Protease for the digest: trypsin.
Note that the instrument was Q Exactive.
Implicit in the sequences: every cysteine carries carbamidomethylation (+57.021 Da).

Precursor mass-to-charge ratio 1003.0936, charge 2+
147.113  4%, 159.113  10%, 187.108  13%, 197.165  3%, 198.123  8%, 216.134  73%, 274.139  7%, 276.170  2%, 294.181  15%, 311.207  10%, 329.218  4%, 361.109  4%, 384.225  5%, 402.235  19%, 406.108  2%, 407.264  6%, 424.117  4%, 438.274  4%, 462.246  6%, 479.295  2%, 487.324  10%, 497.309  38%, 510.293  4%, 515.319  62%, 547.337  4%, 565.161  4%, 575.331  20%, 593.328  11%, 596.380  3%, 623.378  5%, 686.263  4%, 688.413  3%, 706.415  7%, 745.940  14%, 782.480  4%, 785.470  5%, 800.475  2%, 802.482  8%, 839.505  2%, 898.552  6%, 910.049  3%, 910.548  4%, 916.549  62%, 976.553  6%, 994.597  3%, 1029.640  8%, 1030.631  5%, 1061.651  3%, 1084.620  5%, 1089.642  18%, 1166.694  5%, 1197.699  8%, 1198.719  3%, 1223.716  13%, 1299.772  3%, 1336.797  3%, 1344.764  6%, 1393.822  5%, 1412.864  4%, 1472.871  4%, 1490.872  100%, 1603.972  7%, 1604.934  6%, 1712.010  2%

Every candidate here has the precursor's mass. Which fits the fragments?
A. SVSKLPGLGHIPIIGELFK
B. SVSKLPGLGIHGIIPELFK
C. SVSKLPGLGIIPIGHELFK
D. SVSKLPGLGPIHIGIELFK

Candidate A. Matched b and y ions per candidate: 26 for A, 21 for B, 19 for C and 21 for D.

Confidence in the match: near certain, 99%
Fragment ions: 147.11 = y1; 294.18 = y2; 407.26 = y3; 593.33 = y5; 706.42 = y6; 916.55 = y8; 1029.64 = y9; 1166.69 = y10; 1223.72 = y11; 1336.80 = y12; 1393.82 = y13; 1490.87 = y14; 745.94 = y14++; 802.48 = y15++; 910.05 = y17++; 187.11 = b2; 274.14 = b3; 402.24 = b4; 515.32 = b5; 782.48 = b8; 839.51 = b9; 976.55 = b10; 1089.64 = b11; 1299.77 = b13; 1412.86 = b14; 1712.01 = b17; 276.17 = y2-H2O; 1472.87 = y14-H2O; 384.23 = b4-H2O; 497.31 = b5-H2O; 159.11 = a2; 487.32 = a5; 1061.65 = a11; 198.12 = internal SK-H2O; 216.13 = internal SK; 311.21 = internal SKL-H2O; 329.22 = internal SKL; 462.25 = internal PGLGH; 510.29 = internal PIIGE; 575.33 = internal PGLGHI; 623.38 = internal PIIGEL; 910.55 = y17++ isotope